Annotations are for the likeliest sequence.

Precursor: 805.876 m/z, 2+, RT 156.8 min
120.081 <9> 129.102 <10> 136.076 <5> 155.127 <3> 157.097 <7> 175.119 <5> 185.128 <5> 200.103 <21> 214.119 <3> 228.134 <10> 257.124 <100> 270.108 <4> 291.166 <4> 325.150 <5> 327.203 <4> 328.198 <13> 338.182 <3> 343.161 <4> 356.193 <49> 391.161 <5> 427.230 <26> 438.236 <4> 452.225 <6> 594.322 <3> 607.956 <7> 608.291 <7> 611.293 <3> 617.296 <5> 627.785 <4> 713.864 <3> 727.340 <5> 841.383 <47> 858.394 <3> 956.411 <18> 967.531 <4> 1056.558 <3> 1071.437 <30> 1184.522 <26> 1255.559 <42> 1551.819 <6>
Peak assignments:
* 257.124 = b3
* 356.193 = b4
* 841.383 = y6
* 1255.559 = y10
* 1071.437 = y8
* 427.230 = b5
* 1184.522 = y9
* 200.103 = b2
* 956.411 = y7
* 328.198 = a4
* 228.134 = int. GVA
* 129.102 = int. VG-28
* 157.097 = int. VG
* 452.225 = y3
* 136.076 = imm(Y)
* 175.119 = y1
* 185.128 = int. AL
* 327.203 = int. VGVA
* 338.182 = y2
Call: [Carbamyl]-GVGVALDDPYENYR
How sure: very high, 99%
Chemical formula: C70H103N19O25; Protein: Calcium homeostasis endoplasmic reticulum protein (CHERP, Q8IWX8); Protein's organism: Homo sapiens

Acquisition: Biological source: Homo sapiens. Recorded for this sample: material: cells; strain: 143B.TK- and its rho0 derivative (mixed); method: SILAC labelling, Q Exactive; silac mix: rho0 cells versus parental 143B.TK- cells. Protease used: trypsin. The fragmentation method was HCD.